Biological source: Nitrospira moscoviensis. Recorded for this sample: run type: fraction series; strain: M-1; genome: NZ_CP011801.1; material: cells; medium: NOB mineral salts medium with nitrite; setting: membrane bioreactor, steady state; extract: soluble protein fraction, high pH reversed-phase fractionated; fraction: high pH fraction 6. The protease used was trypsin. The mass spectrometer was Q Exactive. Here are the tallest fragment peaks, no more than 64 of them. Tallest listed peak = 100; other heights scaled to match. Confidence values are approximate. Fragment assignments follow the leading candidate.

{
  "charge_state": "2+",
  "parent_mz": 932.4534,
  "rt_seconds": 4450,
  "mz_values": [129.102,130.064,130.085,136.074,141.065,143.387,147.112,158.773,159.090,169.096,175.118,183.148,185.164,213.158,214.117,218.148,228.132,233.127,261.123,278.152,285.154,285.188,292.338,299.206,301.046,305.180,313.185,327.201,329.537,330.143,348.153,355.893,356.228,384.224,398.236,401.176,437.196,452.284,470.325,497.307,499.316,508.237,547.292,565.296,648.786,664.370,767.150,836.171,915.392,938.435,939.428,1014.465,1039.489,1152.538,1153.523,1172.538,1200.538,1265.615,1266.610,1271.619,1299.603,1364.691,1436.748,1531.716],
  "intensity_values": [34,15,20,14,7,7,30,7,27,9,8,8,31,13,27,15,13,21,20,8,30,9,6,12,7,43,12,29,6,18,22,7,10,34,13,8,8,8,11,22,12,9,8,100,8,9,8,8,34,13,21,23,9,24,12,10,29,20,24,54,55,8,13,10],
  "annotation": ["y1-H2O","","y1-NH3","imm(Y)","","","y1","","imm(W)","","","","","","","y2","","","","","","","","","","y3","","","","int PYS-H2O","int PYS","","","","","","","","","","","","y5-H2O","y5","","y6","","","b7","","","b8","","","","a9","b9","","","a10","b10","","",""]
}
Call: WNDDRIDVWVPYSAK
Chance of being right: 0.99
Alternative assignments: none in contention
Mods: none | Molecular formula: C86H122N22O25 | Error: -1.6 ppm | Intensity explained: 47% | Organism: Nitrospira moscoviensis | Neutral mass: 1862.892 Da